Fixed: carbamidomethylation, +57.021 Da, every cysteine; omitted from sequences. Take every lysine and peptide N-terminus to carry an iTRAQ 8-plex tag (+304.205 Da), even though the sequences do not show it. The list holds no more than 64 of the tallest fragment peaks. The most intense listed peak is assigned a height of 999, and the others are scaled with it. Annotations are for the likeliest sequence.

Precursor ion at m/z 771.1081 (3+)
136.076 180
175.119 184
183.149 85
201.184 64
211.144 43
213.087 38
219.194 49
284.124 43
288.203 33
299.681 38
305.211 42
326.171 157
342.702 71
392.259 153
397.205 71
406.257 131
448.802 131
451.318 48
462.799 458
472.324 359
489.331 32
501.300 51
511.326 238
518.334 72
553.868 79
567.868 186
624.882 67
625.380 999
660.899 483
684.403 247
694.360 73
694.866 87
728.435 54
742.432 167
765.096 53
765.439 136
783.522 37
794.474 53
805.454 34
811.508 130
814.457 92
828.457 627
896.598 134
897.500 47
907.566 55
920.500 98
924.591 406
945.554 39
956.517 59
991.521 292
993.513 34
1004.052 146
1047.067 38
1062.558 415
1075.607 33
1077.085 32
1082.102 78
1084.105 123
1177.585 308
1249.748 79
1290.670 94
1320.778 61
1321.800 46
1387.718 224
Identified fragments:
ion	m/z
y1 +R	175.119
y2 +L	288.203
y4 +AI	472.324
y6 +PD	684.403
y6^2	342.702
y8 +GS	828.457
y9 +Y	991.521
y10 +A	1062.558
y11 +D	1177.585
y12 +L	1290.670
y13 +P	1387.718
y13^2	694.360
y17^2	897.500
b2 +GR	518.334
b5 +PPV	811.508
b5^2	406.257
b6 +L	924.591
b6^2	462.799
b7^2 +P	511.326
b8^2 +L	567.868
b9 +D	1249.748
b9^2	625.380
b10^2 +A	660.899
b11^2 +Y	742.432
b13^2 +GS	814.457
b15^2 +PD	920.500
b3-17^2	299.681
b5-17	794.474
b6-17	907.566
b13-18^2	805.454
b17-17^2	1004.052
a6	896.598
p-18^3	765.096
internal LP-28	183.149
internal LP	211.144
internal PD	213.087
internal PDA	284.124
internal PLD	326.171
internal PLDA	397.205
Y immonium	136.076
whole tag	305.211
y13^2+i	694.866
Candidate: GRPPVLPLDAYGSPDAILR
Est. probability: 99%
Mass error: +1.0 ppm; Intensity explained: 84%; From protein: Glucosylceramidase (PHATRDRAFT_54536, B7G0E9); Position in protein: 140-158; Organism: Phaeodactylum tricornutum; Neutral mass: 2310.302 Da

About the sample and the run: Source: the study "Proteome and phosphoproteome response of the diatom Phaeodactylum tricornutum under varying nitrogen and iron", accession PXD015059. Sample species: Phaeodactylum tricornutum. Sample conditions: material: cells. The proteins had been digested by trypsin. What were the spectra measured on? LTQ Orbitrap Velos.